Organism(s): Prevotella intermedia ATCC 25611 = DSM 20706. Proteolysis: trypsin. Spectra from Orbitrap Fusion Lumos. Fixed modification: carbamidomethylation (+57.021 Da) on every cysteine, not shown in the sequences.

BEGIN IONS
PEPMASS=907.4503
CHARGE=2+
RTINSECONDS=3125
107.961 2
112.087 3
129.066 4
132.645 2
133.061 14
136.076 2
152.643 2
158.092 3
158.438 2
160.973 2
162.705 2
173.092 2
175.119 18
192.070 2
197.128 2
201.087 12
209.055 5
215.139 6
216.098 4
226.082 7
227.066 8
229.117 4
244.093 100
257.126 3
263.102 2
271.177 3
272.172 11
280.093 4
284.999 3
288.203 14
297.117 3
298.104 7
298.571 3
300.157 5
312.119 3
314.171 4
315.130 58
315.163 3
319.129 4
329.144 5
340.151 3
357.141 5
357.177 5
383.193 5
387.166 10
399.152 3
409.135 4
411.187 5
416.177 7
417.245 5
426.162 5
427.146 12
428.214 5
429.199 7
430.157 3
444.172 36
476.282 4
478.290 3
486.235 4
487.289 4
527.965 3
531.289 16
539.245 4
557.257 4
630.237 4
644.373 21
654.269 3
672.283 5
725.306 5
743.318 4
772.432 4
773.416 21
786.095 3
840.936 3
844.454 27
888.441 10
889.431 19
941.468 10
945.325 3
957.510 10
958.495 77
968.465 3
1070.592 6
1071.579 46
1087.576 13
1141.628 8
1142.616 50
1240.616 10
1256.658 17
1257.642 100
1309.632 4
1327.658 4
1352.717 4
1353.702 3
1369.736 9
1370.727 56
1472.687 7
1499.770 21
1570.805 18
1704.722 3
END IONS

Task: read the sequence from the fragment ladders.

From precursor m/z 907.4503 and charge 2+, the neutral mass comes to 1812.886 Da.

y fragments, read from the C-terminus, starting with one water and one proton (19.018):
y1 175.119: +156.101 = R
y2 288.203: +113.084 = L/I
y3 417.245: +129.042 = E
y4 531.289: +114.044 = N
y5 644.373: +113.084 = L/I
y6 773.416: +129.043 = possibly E
y7 844.454: +71.038 = A
y8 958.495: +114.041 = N
y9 1071.579: +113.084 = L/I
y10 1142.616: +71.037 = A
y11 1257.642: +115.026 = D
y12 1370.727: +113.085 = L/I
y13 1499.770: +129.043 = E
y14 1570.805: +71.035 = A
The last y ion falls 243.09 short of MH+, which corresponds to a mass that would fit D + Q, or E + N, or G + W

b ladder, read from the N-terminal end, beginning with a proton (1.007):
b2 244.093: +243.086 = a mass that would fit D + Q, or E + N, or G + W
b3 315.130: +71.037 = A
b4 444.172: +129.042 = E
b5 557.257: +113.085 = L/I
b6 672.283: +115.026 = D
b7 743.318: +71.035 = A

These steps get as far as [gap 243.086]AELDALNA[gap 129.043]LNELR, leaving the gaps open. Read L as L or I.

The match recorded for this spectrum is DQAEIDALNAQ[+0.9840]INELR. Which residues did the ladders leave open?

243.086 Da is DQ, whose residues add up to 243.086.
129.043 Da is Q[+0.9840], whose residues add up to 129.043.
Peptide mass: 1812.885 Da (calculated).

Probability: 99%
Fragment assignments: 112.09 -> R-NH3 immonium, 158.09 -> y1-NH3, 173.09 -> internal AE-CO, 175.12 -> y1, 201.09 -> internal AE, 216.10 -> a2, 226.08 -> b2-H2O, 227.07 -> b2-NH3, 229.12 -> internal ID, 244.09 -> b2, 271.18 -> y2-NH3, 288.20 -> y2, 297.12 -> b3-H2O, 298.10 -> b3-NH3, 300.16 -> internal IDA, 314.17 -> internal AEI, 315.13 -> b3, 329.14 -> internal QAE, 357.18 -> internal Q[+0.9840]IN, 416.18 -> a4, 417.25 -> y3, 426.16 -> b4-H2O, 427.15 -> b4-NH3, 428.21 -> internal LNAQ[+0.9840], 429.20 -> internal AEID, 444.17 -> b4, 531.29 -> y4, 539.25 -> b5-H2O, 557.26 -> b5, 644.37 -> y5, 654.27 -> b6-H2O, 672.28 -> b6, 725.31 -> b7-H2O, 743.32 -> b7, 773.42 -> y6, 840.94 -> y15-H2O 2+, 844.45 -> y7, 941.47 -> y8-NH3, 958.50 -> y8, 1071.58 -> y9, 1142.62 -> y10, 1240.62 -> y11-NH3, 1257.64 -> y11, 1352.72 -> y12-H2O, 1353.70 -> y12-NH3, 1370.73 -> y12, 1499.77 -> y13, 1570.81 -> y14